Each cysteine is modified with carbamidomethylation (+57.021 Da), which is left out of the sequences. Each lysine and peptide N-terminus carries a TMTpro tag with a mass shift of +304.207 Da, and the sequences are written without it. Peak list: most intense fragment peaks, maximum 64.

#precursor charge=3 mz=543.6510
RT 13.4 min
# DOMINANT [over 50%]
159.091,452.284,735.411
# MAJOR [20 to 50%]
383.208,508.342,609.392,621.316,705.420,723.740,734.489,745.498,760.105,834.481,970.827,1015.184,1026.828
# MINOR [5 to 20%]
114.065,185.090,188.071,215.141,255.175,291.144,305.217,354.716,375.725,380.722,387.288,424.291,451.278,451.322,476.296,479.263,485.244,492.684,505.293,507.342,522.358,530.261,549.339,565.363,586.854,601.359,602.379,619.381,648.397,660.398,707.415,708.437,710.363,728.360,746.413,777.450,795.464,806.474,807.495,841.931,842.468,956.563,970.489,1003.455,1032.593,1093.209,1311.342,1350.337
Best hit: FPWVWTGK (99%)
Modifications: only the fixed ones
Chemical formula: C69[13C]14H119N13[15N]4O16
Monoisotopic mass: 1627.9372 Da
Explained intensity: 42%
Bond coverage: 7 of 7
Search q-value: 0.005
Measured neutral mass: 1627.931 Da
Labelled peaks: 451.322 [y1] | 508.342 [y2] | 609.392 [y3] | 795.464 [y4] | 452.284 [b1] | 549.339 [b2] | 735.411 [b3] | 834.481 [b4] | 777.450 [y4-H2O] | 424.291 [a1] | 707.415 [a3] | 383.208 [internal PWV] | 159.091 [Imm-W] | 305.217 [cleaved tag]

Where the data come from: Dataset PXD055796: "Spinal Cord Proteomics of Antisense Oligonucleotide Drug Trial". The sample originates from Homo sapiens. Sample conditions: run type: fraction series; material: spinal cord tissue; extract: high-pH reversed-phase peptide fraction; fraction: 58. Proteolysis was carried out with trypsin. Spectra from Orbitrap Astral, fragmentation method HCD.